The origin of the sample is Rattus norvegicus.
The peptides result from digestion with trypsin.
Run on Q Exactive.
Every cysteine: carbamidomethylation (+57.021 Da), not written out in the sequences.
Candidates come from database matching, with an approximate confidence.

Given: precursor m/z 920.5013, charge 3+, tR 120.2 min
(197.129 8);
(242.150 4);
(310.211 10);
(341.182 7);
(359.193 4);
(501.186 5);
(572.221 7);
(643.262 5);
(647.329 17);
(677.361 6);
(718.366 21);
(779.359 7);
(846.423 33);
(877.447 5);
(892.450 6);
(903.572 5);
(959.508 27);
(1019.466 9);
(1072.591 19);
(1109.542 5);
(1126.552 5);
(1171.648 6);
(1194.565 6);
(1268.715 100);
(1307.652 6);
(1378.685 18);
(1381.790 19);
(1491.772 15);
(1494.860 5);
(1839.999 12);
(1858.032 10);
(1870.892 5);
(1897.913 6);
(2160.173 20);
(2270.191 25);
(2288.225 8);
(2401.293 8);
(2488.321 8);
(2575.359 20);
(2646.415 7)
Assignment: IASSLQSQSPEHLLPVLIQAAQLCR
Est. probability: 99%
Alternatives: none close
Modified residues: only the fixed ones
Elemental formula: C120H203N35O37S
Theoretical neutral mass: 2758.4800 Da
Share of listed intensity explained: 83%
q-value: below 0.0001
Residues the ladder does not order: S7-S9, P10-H12, A21-R25
Interpreted peaks: 647.329 -> y5, 718.366 -> y6, 846.423 -> y7, 959.508 -> y8, 1072.591 -> y9, 1171.648 -> y10, 1268.715 -> y11, 1381.790 -> y12, 1494.860 -> y13, 1858.032 -> y16, 2160.173 -> y19, 2288.225 -> y20, 2401.293 -> y21, 2488.321 -> y22, 2575.359 -> y23, 2646.415 -> y24, 359.193 -> b4, 1378.685 -> b13, 1491.772 -> b14, 1839.999 -> y16-H2O, 2270.191 -> y20-H2O, 341.182 -> b4-H2O, 197.129 -> int PV, 242.150 -> int LQ, 310.211 -> int LPV